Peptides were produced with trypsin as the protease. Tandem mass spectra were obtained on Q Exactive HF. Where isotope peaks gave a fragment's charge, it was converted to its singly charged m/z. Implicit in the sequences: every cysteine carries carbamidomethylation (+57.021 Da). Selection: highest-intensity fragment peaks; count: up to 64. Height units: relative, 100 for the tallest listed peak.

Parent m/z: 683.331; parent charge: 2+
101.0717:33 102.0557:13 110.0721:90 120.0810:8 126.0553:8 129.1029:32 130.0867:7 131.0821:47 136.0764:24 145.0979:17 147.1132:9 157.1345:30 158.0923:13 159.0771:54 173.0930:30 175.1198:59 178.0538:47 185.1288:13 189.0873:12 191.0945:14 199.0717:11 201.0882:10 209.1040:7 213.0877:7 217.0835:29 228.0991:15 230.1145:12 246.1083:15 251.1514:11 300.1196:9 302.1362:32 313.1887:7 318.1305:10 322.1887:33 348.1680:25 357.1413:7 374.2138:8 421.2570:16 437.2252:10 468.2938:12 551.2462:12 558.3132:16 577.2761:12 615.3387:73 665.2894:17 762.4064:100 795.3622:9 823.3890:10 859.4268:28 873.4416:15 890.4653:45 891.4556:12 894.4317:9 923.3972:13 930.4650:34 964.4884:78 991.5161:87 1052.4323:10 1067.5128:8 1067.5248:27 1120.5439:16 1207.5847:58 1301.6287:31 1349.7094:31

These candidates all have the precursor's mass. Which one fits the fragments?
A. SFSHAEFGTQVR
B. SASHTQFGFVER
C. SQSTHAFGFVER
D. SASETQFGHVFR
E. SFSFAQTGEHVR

D, sequence SASETQFGHVFR. b and y ions that find a matching peak: 1 for A, 5 for B, 1 for C, 12 for D and 1 for E.

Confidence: confident
Explained peaks: imm(Q) = 101.07, imm(E) = 102.06, imm(H) = 110.07, imm(F) = 120.08, a2 = 131.08, y1-NH3 = 158.09, b2 = 159.08, y1 = 175.12, SE-CO internal = 189.09, SE-H2O internal = 199.07, SE internal = 217.08, b3-H2O = 228.10, TQ internal = 230.11, b3 = 246.11, SET-H2O internal = 300.12, SET internal = 318.13, y2 = 322.19, b4-H2O = 357.14, y3 = 421.26, y7-NH3++ = 437.23, y4 = 558.31, y5 = 615.34, y6 = 762.41, y7-NH3 = 873.44, y7 = 890.47, y8 = 991.52, y9 = 1120.54, y10 = 1207.58